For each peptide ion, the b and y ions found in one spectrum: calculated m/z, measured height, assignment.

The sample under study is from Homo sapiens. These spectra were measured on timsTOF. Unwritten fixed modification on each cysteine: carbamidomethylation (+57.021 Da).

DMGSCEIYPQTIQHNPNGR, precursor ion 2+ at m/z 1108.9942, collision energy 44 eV
443.236 95% = y(4)
551.159 41% = b(5)
557.279 52% = y(5)
680.201 100% = b(6)
694.338 86% = y(6)
793.286 45% = b(7)
822.397 32% = y(7)
956.349 41% = b(8)
1181.460 45% = b(10)
1261.640 21% = y(11)

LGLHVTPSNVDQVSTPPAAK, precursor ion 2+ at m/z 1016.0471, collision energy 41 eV
483.293 100% = y(5)
520.324 93% = b(5)
621.372 32% = b(6)
898.499 47% = y(9)
1018.568 71% = b(10)
1313.670 49% = y(13)
1360.722 23% = b(13)
1410.722 32% = y(14)

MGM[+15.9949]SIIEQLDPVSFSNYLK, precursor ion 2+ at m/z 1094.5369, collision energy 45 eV
336.105 53% = b(3)
423.137 31% = b(4)
423.260 43% = y(3)
536.221 100% = b(5)
537.303 40% = y(4)
624.335 15% = y(5)
649.305 28% = b(6)
771.404 35% = y(6)
778.347 19% = b(7)
858.436 68% = y(7)
906.406 28% = b(8)
957.504 30% = y(8)
1019.490 17% = b(9)
1054.557 33% = y(9)
1134.517 30% = b(10)
1169.584 19% = y(10)
1330.638 22% = b(12)
1539.769 28% = y(13)

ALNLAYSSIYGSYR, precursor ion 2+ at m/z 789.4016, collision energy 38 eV
299.171 86% = b(3)
338.182 21% = y(2)
412.255 46% = b(4)
425.214 13% = y(3)
482.236 17% = y(4)
483.293 70% = b(5)
645.299 40% = y(5)
646.356 23% = b(6)
733.388 17% = b(7)
758.383 19% = y(6)
820.420 9% = b(8)
845.415 50% = y(7)
932.447 16% = y(8)
933.504 5% = b(9)
1095.510 100% = y(9)
1096.567 12% = b(10)
1166.548 75% = y(10)
1240.621 18% = b(12)
1279.632 10% = y(11)
1393.675 9% = y(12)

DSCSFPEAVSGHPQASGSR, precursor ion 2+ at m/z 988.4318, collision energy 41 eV
363.097 99% = b(3)
406.204 96% = y(4)
702.353 72% = y(7)
823.293 100% = b(7)
896.433 51% = y(9)
1153.571 40% = y(12)
1274.511 73% = b(12)
1379.666 31% = y(14)
1526.735 70% = y(15)

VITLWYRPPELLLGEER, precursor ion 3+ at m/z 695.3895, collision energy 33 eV
213.160 5% = b(2)
304.162 6% = y(2)
314.207 18% = b(3)
427.292 18% = b(4)
490.226 19% = y(4)
515.298 7% = b(8)++
528.290 13% = y(9)++
576.817 11% = y(10)++
603.310 12% = y(5)
613.371 9% = b(5)
654.867 13% = y(11)++
684.887 8% = b(11)++
716.394 11% = y(6)
736.399 100% = y(12)++
776.434 8% = b(6)
829.438 91% = y(13)++
829.478 3% = y(7)
885.981 38% = y(14)++
932.535 6% = b(7)
936.504 60% = y(15)++
958.520 12% = y(8)
993.046 12% = y(16)++
1055.573 6% = y(9)
1152.626 9% = y(10)
1255.683 5% = b(10)
1368.767 7% = b(11)

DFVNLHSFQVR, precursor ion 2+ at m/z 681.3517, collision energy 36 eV
263.103 95% = b(2)
274.187 50% = y(2)
362.171 51% = b(3)
476.214 100% = b(4)
549.314 69% = y(4)
589.298 33% = b(5)
636.346 45% = y(5)
726.357 50% = b(6)
773.405 26% = y(6)
813.389 54% = b(7)
886.489 28% = y(7)
960.457 31% = b(8)
1000.532 60% = y(8)

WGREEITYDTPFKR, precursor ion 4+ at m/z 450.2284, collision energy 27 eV
274.171 42% = y(4)++
303.214 35% = y(2)
324.695 74% = y(5)++
382.208 60% = y(6)++
450.282 33% = y(3)
514.264 86% = y(8)++
547.335 100% = y(4)
648.383 21% = y(5)
658.294 25% = b(5)
763.410 10% = y(6)
771.378 21% = b(6)
812.394 26% = b(13)++
926.473 24% = y(7)

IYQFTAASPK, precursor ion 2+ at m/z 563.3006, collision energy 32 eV
244.166 48% = y(2)
277.155 47% = b(2)
331.198 100% = y(3)
402.235 56% = y(4)
405.213 42% = b(3)
473.272 30% = y(5)
574.320 23% = y(6)
721.388 98% = y(7)
724.366 29% = b(6)
795.404 30% = b(7)
849.446 52% = y(8)
1012.510 38% = y(9)

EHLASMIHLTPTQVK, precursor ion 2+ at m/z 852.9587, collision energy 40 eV
374.240 48% = y(3)
380.193 95% = b(3)
475.287 100% = y(4)
572.340 70% = y(5)
673.388 90% = y(6)
782.387 51% = b(7)
786.472 28% = y(7)
919.445 48% = b(8)
923.531 90% = y(8)
1036.615 40% = y(9)
1133.577 44% = b(10)
1167.655 47% = y(10)

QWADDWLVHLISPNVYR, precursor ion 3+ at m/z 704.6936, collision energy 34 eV
386.182 31% = b(3)
501.209 21% = b(4)
549.806 57% = y(9)++
599.341 36% = y(10)++
648.346 66% = y(5)
655.883 72% = y(11)++
735.378 100% = y(6)
748.922 41% = y(12)++
802.315 17% = b(6)
806.436 45% = y(13)++
838.415 27% = b(14)++
848.462 62% = y(7)
863.949 76% = y(14)++
899.468 78% = y(15)++
961.547 14% = y(8)
992.507 12% = y(16)++
1014.468 31% = b(8)
1098.605 11% = y(9)
1151.527 39% = b(9)

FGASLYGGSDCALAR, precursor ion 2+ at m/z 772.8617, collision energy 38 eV
359.240 66% = y(3)
363.166 43% = b(4)
430.277 46% = y(4)
476.250 41% = b(5)
590.308 48% = y(5)
639.314 61% = b(6)
696.335 23% = b(7)
705.335 46% = y(6)
792.367 24% = y(7)
840.389 19% = b(9)
849.388 46% = y(8)
906.410 100% = y(9)
1069.473 70% = y(10)
1182.557 46% = y(11)
1186.483 41% = b(12)